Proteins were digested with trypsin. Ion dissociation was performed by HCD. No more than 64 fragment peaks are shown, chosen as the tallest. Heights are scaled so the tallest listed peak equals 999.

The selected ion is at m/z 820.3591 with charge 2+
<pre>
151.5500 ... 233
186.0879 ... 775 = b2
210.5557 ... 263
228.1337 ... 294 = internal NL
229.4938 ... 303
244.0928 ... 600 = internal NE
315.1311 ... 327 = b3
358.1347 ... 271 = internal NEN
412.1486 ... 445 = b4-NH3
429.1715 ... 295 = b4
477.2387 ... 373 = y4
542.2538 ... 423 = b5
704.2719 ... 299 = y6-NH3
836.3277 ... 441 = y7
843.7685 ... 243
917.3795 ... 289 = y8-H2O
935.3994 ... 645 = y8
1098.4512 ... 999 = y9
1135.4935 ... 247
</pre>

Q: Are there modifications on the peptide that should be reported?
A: No modifications to list.

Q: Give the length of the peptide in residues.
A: It has 14 residues.

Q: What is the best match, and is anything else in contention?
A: ANENLYVDDEKDTN (confident)

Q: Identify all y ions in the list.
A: y4, y7, y8 and y9.

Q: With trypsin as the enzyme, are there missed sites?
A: 1 missed, following K11.

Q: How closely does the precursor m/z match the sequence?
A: We calculate m/z 820.3577, so the error is +1.7 ppm.